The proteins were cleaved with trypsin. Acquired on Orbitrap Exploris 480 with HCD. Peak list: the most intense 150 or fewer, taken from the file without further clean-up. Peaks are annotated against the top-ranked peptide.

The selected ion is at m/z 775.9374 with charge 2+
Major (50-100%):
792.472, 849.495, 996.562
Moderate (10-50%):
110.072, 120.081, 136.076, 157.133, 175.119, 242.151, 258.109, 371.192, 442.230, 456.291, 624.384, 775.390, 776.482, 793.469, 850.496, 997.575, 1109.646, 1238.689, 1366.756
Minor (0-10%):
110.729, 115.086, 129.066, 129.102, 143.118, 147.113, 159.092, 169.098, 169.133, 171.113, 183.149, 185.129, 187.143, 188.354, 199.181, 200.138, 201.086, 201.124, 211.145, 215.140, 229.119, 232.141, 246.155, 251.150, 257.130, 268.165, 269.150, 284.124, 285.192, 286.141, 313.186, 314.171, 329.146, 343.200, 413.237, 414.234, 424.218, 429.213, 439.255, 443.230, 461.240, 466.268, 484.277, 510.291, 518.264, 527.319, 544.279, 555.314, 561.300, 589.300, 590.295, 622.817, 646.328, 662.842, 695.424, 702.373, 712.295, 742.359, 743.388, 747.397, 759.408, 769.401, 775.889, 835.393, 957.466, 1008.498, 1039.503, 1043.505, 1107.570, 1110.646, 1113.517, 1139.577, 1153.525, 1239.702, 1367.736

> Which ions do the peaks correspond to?
120.081: immonium F, 129.066: int. GA, 143.118: int. IG-CO, 157.133: a2, 169.098: int. PA, 171.113: int. IG, 175.119: y1, 183.149: int. PI-CO, 185.129: b2, 201.086: int. AE, 211.145: int. PI, 242.151: b3, 246.155: y2, 258.109: int. GAE, 285.192: a4, 313.186: b4, 314.171: int. AEL, 371.192: int. IGAE, 414.234: a5, 424.218: b5-H2O, 442.230: b5, 443.230: b5 isotope, 456.291: y4, 461.240: int. AELF, 527.319: a6, 555.314: b6, 624.384: y6, 695.424: y7, 702.373: b7, 759.408: b8, 792.472: y8, 793.469: y8 isotope, 849.495: y9, 850.496: y9 isotope, 996.562: y10, 1109.646: y11, 1110.646: y11 isotope, 1238.689: y12, 1239.702: y12 isotope, 1366.756: y14

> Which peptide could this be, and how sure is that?
AIGAELFGPAPAPIAR
Match confidence: almost certain, 99%

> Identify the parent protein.
Replication restart protein PriA (priA, A1B4Z1), residues 669 to 684.